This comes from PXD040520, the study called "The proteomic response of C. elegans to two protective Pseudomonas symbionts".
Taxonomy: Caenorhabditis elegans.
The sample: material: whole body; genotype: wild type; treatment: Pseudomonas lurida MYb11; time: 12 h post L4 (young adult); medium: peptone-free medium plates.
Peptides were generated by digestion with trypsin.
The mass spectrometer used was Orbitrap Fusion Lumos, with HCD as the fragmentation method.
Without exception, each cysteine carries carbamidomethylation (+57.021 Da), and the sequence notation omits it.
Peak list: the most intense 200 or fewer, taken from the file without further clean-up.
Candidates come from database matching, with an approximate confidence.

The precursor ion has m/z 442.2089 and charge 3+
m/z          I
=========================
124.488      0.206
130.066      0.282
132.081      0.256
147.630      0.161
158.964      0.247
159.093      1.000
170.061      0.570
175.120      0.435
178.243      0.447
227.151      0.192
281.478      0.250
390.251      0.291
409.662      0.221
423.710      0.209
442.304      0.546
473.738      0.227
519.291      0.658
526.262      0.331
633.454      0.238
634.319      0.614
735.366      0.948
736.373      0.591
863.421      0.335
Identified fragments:
y1 175.120
y3 390.251
y4 519.291
y5 634.319
y6 735.366
y7 863.421
y9^2 526.262
y8-18^2 473.738
immonium W 159.093
y6 M+1 736.373
Peptide: WSSTQTDESKR (prob. 99%)
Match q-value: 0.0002; Source protein: Elongation factor 2 (eef-2, P29691); Protein positions: 271-281; Taxon: Caenorhabditis elegans; Observed mass: 1323.605 Da; Order not shown by the fragments: W1-S2, S3-T4, S9-K10